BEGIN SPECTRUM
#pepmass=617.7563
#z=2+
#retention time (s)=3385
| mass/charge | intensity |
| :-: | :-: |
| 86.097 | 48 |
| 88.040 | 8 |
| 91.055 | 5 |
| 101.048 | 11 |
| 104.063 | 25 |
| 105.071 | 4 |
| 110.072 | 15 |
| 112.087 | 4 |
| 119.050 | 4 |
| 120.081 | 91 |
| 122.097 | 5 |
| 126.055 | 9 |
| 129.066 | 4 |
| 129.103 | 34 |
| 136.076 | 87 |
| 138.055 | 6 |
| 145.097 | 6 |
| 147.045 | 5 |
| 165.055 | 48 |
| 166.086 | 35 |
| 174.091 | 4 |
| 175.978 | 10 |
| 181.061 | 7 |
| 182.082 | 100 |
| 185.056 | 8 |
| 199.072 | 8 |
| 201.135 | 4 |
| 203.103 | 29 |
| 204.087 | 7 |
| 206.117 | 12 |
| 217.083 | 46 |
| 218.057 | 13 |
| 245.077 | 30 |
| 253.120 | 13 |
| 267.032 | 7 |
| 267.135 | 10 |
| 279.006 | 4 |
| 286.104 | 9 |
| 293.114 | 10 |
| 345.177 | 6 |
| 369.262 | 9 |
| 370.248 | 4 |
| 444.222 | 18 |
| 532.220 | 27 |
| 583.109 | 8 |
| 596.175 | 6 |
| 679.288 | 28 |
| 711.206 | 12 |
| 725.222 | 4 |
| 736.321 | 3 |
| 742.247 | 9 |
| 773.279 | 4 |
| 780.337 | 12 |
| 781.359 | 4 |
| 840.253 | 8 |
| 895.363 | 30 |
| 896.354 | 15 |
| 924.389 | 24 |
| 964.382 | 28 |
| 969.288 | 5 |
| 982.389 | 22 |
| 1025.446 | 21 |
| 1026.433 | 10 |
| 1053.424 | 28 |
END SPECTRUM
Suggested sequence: RMEDFTDSAY (0.99)
Mods: none
Chemical formula: C52H75N13O20S
Error: +0.7 ppm
Bond coverage: 6 of 9
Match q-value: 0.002
Source protein: Alpha-catulin (CTNNAL1, Q9UBT7)
Position in protein: 328-337
Species: Homo sapiens
Residues whose order the peaks leave open: R1-D4
Fragment annotation: 182.08: y1, 253.12: y2, 532.22: b4, 679.29: b5, 780.34: b6, 895.36: b7, 982.39: b8, 1053.42: b9, 964.38: b8-H2O, 199.07: int(TD-H2O), 217.08: int(TD), 245.08: int(ED), 88.04: imm(D), 112.09: imm(R-NH3), 120.08: imm(F), 136.08: imm(Y)

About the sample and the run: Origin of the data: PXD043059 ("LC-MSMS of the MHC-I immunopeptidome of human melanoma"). Sample: Homo sapiens. Recorded for this sample: extract: MHC class I immunoprecipitated peptides. Sample preparation did not include digestion with a protease. The instrument was orbitrap.